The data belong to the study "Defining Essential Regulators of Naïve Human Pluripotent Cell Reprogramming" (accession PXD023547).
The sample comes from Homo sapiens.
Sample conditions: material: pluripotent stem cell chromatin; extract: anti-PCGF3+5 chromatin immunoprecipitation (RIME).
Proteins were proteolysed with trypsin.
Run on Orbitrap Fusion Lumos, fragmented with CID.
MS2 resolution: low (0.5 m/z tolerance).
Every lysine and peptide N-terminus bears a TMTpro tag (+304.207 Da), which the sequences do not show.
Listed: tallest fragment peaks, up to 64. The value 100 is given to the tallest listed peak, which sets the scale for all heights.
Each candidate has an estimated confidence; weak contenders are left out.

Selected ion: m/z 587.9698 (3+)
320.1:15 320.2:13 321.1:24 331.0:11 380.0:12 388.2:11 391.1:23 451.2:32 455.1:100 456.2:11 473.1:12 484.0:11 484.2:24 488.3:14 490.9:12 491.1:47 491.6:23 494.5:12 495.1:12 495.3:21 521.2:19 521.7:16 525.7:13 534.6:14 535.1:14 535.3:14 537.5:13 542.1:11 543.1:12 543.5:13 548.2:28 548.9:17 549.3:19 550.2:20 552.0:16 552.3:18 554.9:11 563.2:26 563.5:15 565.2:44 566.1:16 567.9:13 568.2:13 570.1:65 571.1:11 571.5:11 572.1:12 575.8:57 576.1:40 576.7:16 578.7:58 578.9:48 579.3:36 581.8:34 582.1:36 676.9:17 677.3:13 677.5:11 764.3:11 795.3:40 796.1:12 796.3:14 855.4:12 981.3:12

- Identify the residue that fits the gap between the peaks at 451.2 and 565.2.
  Subtraction gives 114.0, which matches the residue mass of asparagine (N) (114.0).

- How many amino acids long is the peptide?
  Residue count: 9.

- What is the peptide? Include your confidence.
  {"DDPYWSENK": "99%"}

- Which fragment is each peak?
  491.1,b(5)++
565.2,y(2)
795.3,b(4)
582.1,precursor-H2O+++
451.2,y(1)
484.2,y(5)++
391.1,y(4)++
566.1,y(2) M+1
535.3,b(2)
534.6,b(6)++
796.1,b(4) M+1
981.3,b(5)